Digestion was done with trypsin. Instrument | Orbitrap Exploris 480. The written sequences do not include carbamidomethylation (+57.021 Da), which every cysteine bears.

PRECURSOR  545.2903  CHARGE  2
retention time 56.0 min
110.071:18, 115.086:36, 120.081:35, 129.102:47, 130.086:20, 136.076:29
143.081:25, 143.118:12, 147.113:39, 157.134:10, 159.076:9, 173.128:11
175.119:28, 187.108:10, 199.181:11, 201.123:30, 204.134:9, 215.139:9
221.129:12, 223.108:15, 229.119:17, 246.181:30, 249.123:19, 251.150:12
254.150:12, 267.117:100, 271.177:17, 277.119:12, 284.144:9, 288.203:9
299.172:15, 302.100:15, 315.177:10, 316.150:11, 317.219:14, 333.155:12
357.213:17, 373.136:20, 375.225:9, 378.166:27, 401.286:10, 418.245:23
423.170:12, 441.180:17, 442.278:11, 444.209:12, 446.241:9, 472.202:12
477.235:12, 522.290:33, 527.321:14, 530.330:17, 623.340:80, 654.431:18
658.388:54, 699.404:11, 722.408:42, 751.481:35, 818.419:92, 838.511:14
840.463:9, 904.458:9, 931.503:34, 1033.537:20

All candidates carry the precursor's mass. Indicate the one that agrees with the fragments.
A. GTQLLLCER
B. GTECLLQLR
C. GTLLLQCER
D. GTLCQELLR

Option D, GTLCQELLR. Matches (b and y ions) = 3 for A, 4 for B, 4 for C and 8 for D.

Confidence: 99%
Identified fragments: 818.419 -> y6+ | 658.388 -> y5+ | 931.503 -> y7+ | 175.119 -> y1+ | 530.330 -> y4+ | 271.177 -> y2-NH3+ | 254.150 -> b3-H2O+ | 401.286 -> y3+ | 159.076 -> b2+ | 288.203 -> y2+